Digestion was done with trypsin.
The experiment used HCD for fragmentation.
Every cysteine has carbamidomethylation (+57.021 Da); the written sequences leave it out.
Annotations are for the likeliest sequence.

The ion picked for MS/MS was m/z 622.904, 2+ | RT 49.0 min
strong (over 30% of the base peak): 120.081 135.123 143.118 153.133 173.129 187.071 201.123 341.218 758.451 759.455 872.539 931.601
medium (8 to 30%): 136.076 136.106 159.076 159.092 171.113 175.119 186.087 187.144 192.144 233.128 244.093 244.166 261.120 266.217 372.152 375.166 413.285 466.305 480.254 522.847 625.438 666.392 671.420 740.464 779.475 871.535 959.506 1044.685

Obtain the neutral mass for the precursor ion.
In daltons, 1243.793, from (m/z − 1.00728) × 2.

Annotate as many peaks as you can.
y1 +K[+6.0201] at 153.133; y2 +L at 266.217; y3 +F at 413.285; y5 +VL at 625.438; y6 +D at 740.464; y8 +GK[+6.0201] at 931.601; y8^2 at 466.305; y9 +L at 1044.685; y9^2 at 522.847; b2 +SL at 201.123; y1-H2O at 135.123; y1-NH3 at 136.106; a2 at 173.129; int. LG-CO at 143.118; int. LG at 171.113; int. GK[+6.0201] at 192.144; Imm-F at 120.081

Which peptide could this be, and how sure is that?
SLLGK[+6.0201]DVLFLK[+6.0201]
Est. probability: 0.99

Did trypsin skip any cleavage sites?
Missed cleavages: none.

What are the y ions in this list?
y1, y2, y3, y5, y6, y8 and y9.